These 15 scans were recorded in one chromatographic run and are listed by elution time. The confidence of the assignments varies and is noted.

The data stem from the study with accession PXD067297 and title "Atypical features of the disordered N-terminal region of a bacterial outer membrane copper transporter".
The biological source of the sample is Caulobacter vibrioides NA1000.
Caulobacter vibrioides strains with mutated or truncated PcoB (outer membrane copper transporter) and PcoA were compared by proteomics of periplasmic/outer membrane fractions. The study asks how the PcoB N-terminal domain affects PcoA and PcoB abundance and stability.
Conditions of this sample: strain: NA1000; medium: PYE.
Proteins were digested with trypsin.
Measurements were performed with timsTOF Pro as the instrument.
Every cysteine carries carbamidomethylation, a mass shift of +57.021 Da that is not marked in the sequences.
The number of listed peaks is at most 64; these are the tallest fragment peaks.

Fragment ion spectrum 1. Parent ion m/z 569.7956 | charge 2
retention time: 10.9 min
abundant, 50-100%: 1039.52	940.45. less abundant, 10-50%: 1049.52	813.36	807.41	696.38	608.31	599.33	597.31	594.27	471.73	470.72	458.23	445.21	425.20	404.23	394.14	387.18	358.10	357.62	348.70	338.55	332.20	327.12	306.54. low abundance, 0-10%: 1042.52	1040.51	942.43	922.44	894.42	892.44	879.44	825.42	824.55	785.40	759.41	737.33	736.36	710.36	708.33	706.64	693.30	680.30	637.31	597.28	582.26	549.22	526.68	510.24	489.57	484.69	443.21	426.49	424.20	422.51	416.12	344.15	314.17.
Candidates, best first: none found

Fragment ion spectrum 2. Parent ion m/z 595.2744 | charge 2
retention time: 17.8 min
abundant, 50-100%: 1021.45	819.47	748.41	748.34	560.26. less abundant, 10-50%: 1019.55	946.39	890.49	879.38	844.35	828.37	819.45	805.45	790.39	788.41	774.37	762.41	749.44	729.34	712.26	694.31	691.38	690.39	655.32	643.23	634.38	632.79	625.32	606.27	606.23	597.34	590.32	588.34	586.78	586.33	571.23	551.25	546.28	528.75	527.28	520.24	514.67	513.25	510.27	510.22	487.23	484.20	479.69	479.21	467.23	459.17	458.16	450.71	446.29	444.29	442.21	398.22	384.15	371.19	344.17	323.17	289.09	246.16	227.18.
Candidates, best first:
  APAAMAAACAER, secure
Matched intensity: 14%
Interpreted peaks: b5+ at 442.21, b6+ at 513.25, y5+ at 606.27, b8+ at 655.32, y7+ at 748.34, y8+ at 879.38, y10+ at 1021.45

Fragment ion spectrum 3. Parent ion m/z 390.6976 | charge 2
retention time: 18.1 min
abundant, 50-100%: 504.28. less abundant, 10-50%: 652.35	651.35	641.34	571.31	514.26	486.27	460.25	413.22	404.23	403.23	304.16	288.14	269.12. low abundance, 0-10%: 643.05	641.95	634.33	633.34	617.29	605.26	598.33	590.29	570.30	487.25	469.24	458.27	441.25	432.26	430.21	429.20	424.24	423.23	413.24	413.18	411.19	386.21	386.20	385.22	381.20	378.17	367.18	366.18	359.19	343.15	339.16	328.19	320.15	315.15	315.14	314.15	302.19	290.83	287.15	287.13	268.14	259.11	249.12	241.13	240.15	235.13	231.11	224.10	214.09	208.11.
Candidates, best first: unassigned

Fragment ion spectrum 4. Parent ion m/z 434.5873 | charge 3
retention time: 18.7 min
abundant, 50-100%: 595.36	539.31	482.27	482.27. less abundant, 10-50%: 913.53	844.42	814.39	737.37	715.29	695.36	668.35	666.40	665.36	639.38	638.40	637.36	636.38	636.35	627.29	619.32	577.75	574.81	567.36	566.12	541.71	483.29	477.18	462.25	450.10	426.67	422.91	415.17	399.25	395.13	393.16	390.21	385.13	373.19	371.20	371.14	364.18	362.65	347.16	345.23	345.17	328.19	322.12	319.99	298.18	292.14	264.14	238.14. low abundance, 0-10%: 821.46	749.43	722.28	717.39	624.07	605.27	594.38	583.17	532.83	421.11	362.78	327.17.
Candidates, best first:
  LRPDLAPGHVAR, probable
Matched intensity: 34%
Interpreted peaks: internal-PGH at 292.14, b5++ at 298.18, y3+ at 345.23, internal-PGHVA at 462.25, b4+ at 482.27, y5+ at 539.31, a5+ at 567.36, b5+ at 595.36, y6-NH3+ at 619.32, y6+ at 636.35, a6+ at 638.40, b6+ at 666.40

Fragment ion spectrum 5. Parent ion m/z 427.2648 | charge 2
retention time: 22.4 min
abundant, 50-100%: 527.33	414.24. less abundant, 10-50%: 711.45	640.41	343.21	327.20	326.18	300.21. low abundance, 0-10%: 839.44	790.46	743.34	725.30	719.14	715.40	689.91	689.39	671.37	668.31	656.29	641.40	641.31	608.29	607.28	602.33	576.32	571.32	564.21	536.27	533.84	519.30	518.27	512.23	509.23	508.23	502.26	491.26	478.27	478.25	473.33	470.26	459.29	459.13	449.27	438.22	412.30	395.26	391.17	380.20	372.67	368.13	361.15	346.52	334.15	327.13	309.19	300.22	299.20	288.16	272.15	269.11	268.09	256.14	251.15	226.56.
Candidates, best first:
  AAALIAPAR, secure
Matched intensity: 53%
Interpreted peaks: y3-NH3+ at 326.18, b4+ at 327.20, y3+ at 343.21, internal-LIAP at 395.26, y4+ at 414.24, y5+ at 527.33, y6+ at 640.41, y7+ at 711.45

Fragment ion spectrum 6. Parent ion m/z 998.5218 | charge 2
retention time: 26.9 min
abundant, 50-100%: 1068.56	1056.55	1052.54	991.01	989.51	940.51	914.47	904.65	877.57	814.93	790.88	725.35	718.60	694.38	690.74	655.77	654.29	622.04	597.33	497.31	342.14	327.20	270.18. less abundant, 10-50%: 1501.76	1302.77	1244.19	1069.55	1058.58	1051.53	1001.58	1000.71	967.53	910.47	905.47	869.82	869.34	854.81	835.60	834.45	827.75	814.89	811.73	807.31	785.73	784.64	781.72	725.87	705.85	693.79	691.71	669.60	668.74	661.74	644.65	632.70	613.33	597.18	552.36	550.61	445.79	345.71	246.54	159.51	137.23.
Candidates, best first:
  AVVVQTENVGAPHPYTVSK, probable
Matched intensity: 26%
Interpreted peaks: b3+ at 270.18, internal-VVQ at 327.20, b5+ at 497.31, y5+ at 597.33, y6+ at 694.38, y8-H2O+ at 910.47, b9+ at 940.51, precursor-H2O++ at 989.51, b11-NH3+ at 1051.53, y10+ at 1056.55, b11+ at 1068.56

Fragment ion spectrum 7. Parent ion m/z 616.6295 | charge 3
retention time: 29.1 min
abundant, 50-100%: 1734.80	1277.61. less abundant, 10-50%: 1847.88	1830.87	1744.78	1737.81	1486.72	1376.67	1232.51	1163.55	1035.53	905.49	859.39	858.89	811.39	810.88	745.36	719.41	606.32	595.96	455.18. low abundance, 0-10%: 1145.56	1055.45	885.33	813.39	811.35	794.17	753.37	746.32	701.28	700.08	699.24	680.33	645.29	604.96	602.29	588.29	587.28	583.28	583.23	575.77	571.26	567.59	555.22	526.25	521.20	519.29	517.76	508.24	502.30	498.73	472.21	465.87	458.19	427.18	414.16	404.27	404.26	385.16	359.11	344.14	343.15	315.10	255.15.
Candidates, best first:
  INDEVNEEWISDKTR, secure
Matched intensity: 58%
Interpreted peaks: b3+ at 343.15, internal-DEV at 344.14, y3+ at 404.27, b4-NH3+ at 455.18, internal-NDEV at 458.19, b4+ at 472.21, y8++ at 517.76, y4+ at 519.29, b5+ at 571.26, y5+ at 606.32, y11-NH3++ at 680.33, y6+ at 719.41, y12++ at 753.37, y13++ at 810.88, y14-H2O++ at 858.89, y14-NH3++ at 859.39, y7+ at 905.49, y9-H2O+ at 1145.56, y9+ at 1163.55, y10+ at 1277.61, y11+ at 1376.67, y14+ at 1734.80, precursor+ at 1847.88

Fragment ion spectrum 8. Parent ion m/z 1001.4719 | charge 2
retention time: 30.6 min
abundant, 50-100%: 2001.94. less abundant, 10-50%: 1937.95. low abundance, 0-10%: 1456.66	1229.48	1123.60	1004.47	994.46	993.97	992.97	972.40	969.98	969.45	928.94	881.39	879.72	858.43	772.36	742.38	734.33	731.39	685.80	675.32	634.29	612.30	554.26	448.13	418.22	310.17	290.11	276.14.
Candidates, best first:
  AAM[Oxidation]KEQFGYTNEMQIPK, uncertain
Interpreted peaks: b3+ at 290.11, b4+ at 418.22, b6+ at 675.32, precursor-NH3++ at 992.97, precursor+ at 2001.94

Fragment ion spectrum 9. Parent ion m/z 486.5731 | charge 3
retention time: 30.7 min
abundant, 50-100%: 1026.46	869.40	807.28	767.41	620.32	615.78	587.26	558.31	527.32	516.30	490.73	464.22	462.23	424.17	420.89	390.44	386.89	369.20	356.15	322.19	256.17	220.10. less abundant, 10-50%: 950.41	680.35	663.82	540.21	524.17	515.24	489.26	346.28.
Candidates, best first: no reliable match

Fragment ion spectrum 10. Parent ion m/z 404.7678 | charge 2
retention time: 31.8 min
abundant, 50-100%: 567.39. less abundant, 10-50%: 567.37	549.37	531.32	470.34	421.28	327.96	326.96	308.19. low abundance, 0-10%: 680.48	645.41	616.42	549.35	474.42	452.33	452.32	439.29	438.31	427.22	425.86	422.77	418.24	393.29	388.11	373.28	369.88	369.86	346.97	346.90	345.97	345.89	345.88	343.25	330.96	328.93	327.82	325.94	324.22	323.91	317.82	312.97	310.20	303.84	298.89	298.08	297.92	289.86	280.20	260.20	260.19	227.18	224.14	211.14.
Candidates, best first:
  QIPPLIK, probable
Matched intensity: 36%
Interpreted peaks: b2-H2O+ at 224.14, y2+ at 260.20, y3+ at 373.28, b4-H2O+ at 418.24, y4+ at 470.34, b5-H2O+ at 531.32, b5+ at 549.35, y5+ at 567.39, y6+ at 680.48

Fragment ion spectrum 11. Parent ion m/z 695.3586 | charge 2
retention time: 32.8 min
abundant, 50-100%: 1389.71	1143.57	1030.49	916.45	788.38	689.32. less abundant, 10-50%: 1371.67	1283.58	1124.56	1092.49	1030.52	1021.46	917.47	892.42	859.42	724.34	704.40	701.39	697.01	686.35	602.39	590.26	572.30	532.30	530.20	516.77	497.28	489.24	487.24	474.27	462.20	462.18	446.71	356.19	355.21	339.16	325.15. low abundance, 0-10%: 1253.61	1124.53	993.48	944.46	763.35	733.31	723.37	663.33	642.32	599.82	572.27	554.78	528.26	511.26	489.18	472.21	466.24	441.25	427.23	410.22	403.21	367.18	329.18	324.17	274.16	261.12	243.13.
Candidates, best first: not identified

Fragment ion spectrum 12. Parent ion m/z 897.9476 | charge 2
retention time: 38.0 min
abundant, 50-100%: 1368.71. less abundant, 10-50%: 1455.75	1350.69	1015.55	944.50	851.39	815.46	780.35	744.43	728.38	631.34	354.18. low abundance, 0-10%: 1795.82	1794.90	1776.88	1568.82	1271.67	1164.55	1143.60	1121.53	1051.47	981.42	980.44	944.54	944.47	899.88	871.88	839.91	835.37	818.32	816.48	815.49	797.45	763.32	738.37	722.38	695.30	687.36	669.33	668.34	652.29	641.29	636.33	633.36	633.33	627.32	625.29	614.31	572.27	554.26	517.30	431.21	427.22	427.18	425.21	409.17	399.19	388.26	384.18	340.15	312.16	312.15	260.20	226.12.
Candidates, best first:
  [Gln->pyro-Glu]-QDISPQQAEALNEQLK, secure
Matched intensity: 87%
Interpreted peaks: internal-PQ at 226.12, y2+ at 260.20, a3+ at 312.15, b3+ at 340.15, internal-PQQ at 354.18, y3+ at 388.26, a4+ at 399.19, b4-H2O+ at 409.17, internal-PQQA at 425.21, b4+ at 427.18, y4+ at 517.30, internal-PQQAE at 554.26, y5-NH3+ at 614.31, internal-PQQAEA at 625.29, y11-H2O++ at 627.32, y5+ at 631.34, y11++ at 636.33, b6+ at 652.29, y13++ at 728.38, y6+ at 744.43, b7-NH3+ at 763.32, b7+ at 780.35, y7-H2O+ at 797.45, y7+ at 815.46, b8+ at 851.39, y8+ at 944.50, b9+ at 980.44, y9+ at 1015.55, b10+ at 1051.47, y10+ at 1143.60, b11+ at 1164.55, y11+ at 1271.67, y12-H2O+ at 1350.69, y12+ at 1368.71, y13+ at 1455.75, y14+ at 1568.82

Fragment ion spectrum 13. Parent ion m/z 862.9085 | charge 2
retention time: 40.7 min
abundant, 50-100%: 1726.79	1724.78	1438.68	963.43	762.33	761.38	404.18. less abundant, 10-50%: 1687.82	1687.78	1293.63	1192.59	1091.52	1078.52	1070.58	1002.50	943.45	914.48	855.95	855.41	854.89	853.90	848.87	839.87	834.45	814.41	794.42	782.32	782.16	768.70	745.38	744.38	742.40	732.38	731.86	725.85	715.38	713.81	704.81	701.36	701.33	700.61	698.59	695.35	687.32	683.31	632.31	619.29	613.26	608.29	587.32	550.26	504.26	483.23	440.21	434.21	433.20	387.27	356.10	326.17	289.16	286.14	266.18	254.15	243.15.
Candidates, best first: unknown

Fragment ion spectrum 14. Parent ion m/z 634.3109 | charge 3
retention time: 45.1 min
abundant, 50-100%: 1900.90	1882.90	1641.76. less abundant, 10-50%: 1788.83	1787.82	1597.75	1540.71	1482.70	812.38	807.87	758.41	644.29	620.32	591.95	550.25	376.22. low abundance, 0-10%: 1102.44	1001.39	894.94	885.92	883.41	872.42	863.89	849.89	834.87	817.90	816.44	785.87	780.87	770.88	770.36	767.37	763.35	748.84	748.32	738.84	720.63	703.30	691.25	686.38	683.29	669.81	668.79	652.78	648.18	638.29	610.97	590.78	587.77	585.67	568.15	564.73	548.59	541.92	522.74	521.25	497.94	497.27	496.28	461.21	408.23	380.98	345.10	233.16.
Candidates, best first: none found

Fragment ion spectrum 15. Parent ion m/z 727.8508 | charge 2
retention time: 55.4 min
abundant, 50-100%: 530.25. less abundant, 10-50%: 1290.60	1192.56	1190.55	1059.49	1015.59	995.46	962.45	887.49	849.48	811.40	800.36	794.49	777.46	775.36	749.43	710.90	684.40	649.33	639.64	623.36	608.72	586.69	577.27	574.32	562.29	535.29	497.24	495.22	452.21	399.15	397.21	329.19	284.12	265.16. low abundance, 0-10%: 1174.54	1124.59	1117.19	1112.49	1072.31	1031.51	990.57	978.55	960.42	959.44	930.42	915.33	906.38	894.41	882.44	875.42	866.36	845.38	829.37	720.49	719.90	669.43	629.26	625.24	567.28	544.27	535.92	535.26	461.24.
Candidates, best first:
  LFAETPDEGVMVF, probable
Matched intensity: 15%
Interpreted peaks: y2+ at 265.16, b4+ at 461.24, b5-H2O+ at 544.27, b5+ at 562.29, b9+ at 960.42, a10+ at 1031.51, b10+ at 1059.49, b11+ at 1190.55